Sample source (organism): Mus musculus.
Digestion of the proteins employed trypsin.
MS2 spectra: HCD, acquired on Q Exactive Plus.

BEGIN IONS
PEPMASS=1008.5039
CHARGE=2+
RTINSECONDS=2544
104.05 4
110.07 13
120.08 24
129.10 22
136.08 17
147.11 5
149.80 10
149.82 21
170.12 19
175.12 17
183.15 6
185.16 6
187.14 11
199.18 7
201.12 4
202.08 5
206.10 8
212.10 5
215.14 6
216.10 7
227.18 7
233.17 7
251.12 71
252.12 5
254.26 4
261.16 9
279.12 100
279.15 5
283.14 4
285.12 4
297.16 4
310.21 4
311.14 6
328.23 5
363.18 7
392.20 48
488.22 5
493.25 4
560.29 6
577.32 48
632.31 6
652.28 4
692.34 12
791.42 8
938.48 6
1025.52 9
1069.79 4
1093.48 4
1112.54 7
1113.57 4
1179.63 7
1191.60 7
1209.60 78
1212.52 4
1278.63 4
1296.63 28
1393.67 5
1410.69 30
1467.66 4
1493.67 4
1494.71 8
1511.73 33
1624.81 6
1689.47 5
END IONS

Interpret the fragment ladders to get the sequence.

The precursor m/z of 1008.5039 at charge 2+ translates to a neutral mass of 2014.993 Da.

The y ladder begins at 19.018 (water plus a proton) and is read from the C-terminus:
y1 175.12: +156.10 = R
y3 363.18: +188.06 = a gap, perhaps G + M, or S + T
y? 577.32: +214.14 = a gap, perhaps L/I + T
y? 692.34: +115.02 = D
y? 791.42: +99.08 = V
y? 938.48: +147.06 = F
y? 1025.52: +87.04 = S
y? 1112.54: +87.02 = S
y? 1209.60: +97.06 = P
y? 1296.63: +87.03 = S
y? 1410.69: +114.06 = N
y? 1511.73: +101.04 = T
y? 1624.81: +113.08 = L/I
What is left from the last y ion to MH+: 391.19 = a stretch of undetermined residues

Reading from the N-terminal end, the b series starts at a proton (1.007):
b2 279.12: +278.11 = a gap, perhaps F + M
b3 392.20: +113.08 = L/I

Partial sequence: [gap 278.11]LLTNSPSSFVD[gap 214.14][gap 188.06]R. L = Leu or Ile.

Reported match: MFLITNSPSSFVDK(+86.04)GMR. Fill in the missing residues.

MF weighs 278.109, for the gap of 278.11.
K(+86.04) weighs 214.132, for the gap of 214.14.
GM weighs 188.062, for the gap of 188.06.
Its calculated mass is 2014.986 Da, and the precursor gives 2014.993.

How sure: probable
Annotation:
imm. M 104.05
imm. F 120.08
y1 175.12
internal IT-CO 187.14
internal LI-CO 199.18
internal NS 202.08
internal IT 215.14
internal TN 216.10
internal LI 227.18
internal FL-CO 233.17
a2 251.12
internal FL 261.16
b2 279.12
internal LIT-H2O 310.21
internal LIT 328.23
y3 363.18
b3 392.20
y4-NH3 560.29
y4 577.32
y5 692.34
y6 791.42
y7 938.48
y8 1025.52
y9 1112.54
y10 1209.60
y11-H2O 1278.63
y11 1296.63
y12 1410.69
y13 1511.73
y14 1624.81